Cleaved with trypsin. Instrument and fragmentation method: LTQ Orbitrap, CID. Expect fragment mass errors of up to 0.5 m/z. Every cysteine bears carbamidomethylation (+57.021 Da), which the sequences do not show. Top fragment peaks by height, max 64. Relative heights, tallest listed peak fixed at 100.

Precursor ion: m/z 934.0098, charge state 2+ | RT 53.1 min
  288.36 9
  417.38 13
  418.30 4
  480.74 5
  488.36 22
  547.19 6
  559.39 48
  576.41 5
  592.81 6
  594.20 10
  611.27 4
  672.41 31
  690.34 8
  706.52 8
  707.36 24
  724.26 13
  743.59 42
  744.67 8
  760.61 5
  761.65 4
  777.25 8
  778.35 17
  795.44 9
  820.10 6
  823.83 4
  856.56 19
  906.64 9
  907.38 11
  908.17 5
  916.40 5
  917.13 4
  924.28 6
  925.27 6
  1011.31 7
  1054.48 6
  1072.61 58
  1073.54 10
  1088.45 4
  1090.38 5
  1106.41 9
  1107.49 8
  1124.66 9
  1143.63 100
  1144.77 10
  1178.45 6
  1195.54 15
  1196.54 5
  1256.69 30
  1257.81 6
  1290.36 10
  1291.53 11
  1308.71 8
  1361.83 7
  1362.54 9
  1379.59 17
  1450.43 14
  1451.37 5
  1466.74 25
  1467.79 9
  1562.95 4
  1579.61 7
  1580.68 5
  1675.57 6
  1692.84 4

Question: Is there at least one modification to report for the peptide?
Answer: None to report.

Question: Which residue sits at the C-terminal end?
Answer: The residue is arginine (R).

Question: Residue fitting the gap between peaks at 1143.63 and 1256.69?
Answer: For a gap of 113.06, the match is leucine or isoleucine (L/I), with residue mass 113.08.

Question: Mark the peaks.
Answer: 288.36 -> y2; 417.38 -> y3; 418.30 -> y3 isotope; 488.36 -> y4; 559.39 -> y5; 594.20 -> b6-NH3; 611.27 -> b6; 672.41 -> y6; 706.52 -> b7-H2O; 707.36 -> b7-NH3; 724.26 -> b7; 743.59 -> y7; 744.67 -> y7 isotope; 777.25 -> b8-H2O; 778.35 -> b8-NH3; 795.44 -> b8; 856.56 -> y8; 907.38 -> b9-NH3; 924.28 -> b9; 1011.31 -> b10; 1054.48 -> y10-H2O; 1072.61 -> y10; 1073.54 -> y10 isotope; 1106.41 -> b11-H2O; 1124.66 -> b11; 1143.63 -> y11; 1144.77 -> y11 isotope; 1178.45 -> b12-NH3; 1195.54 -> b12; 1196.54 -> b12 isotope; 1256.69 -> y12; 1257.81 -> y12 isotope; 1291.53 -> b13-NH3; 1308.71 -> b13; 1361.83 -> b14-H2O; 1379.59 -> b14; 1466.74 -> y14; 1467.79 -> y14 isotope; 1579.61 -> b16; 1580.68 -> b16 isotope; 1692.84 -> b17

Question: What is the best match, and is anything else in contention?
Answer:
1. NGDNPLLAESIALAAELR | 0.90

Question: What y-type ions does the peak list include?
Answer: y2, y3, y4, y5, y6, y7, y8, y10, y11, y12 and y14.

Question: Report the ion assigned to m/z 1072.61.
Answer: m/z: 1072.61 | Ion: y10 | Description: the last 10 residues (ESIALAAELR), charge 1+

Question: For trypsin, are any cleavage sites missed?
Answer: No, none.